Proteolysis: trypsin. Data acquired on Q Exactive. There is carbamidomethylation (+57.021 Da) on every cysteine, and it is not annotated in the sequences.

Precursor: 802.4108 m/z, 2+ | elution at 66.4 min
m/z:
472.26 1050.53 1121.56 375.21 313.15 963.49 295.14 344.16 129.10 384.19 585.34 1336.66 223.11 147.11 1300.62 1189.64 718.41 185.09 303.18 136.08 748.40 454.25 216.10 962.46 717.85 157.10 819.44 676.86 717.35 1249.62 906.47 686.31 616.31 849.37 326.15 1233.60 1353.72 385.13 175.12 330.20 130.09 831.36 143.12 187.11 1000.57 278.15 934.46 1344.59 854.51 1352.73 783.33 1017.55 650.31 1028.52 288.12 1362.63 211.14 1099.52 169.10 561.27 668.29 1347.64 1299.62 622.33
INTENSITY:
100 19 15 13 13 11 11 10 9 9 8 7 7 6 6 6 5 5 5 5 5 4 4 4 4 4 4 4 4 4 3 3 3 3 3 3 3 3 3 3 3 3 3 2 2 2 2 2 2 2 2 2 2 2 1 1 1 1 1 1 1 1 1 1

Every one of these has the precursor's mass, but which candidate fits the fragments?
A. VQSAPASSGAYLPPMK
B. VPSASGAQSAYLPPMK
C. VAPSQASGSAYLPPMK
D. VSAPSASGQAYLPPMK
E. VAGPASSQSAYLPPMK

C, sequence VAPSQASGSAYLPPMK.

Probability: 0.99
Assignments: [(129.10, "y1-H2O"), (130.09, "y1-NH3"), (136.08, "imm. Y"), (143.12, "a2"), (147.11, "y1"), (157.10, "internal PS-CO"), (169.10, "internal AP"), (185.09, "internal PS"), (211.14, "internal LP"), (216.10, "internal SQ"), (278.15, "y2"), (295.14, "internal PSQ-H2O"), (313.15, "internal PSQ"), (326.15, "internal PPM"), (375.21, "y3"), (384.19, "internal APSQ"), (454.25, "y4-H2O"), (472.26, "y4"), (585.34, "y5"), (616.31, "y12-H2O++"), (717.35, "y14++"), (717.85, "y14++ 13C"), (748.40, "y6"), (819.44, "y7"), (906.47, "y8"), (963.49, "y9"), (1050.53, "y10"), (1121.56, "y11"), (1249.62, "y12"), (1336.66, "y13")]